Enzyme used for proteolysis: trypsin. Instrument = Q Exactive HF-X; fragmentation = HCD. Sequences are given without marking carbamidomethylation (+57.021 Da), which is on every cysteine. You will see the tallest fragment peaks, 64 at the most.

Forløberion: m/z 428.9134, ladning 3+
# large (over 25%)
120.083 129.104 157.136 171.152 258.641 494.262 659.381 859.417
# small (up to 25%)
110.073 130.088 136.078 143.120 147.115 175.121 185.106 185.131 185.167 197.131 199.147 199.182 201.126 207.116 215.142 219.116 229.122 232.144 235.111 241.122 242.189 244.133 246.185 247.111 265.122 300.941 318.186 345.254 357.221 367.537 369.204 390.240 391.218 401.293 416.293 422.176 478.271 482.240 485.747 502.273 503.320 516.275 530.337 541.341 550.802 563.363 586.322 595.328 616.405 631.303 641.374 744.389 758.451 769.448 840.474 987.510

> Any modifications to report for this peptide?
Nope.

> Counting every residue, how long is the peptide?
A total of 11 residues.

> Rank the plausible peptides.
LALKDIDFHGR (0.99)

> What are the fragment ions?
imm H	110.07
imm F	120.08
a2	157.14
y1	175.12
y3^2+	185.11
b2	185.13
y2	232.14
y4^2+	258.64
int. LKD	357.22
y9^3+	367.54
y3	369.20
y10^3+	391.22
y8-NH3^2+	485.75
y8^2+	494.26
y4	516.28
b5	541.34
y9^2+	550.80
y10^2+	586.32
y5	631.30
y6	744.39
y7	859.42
y8	987.51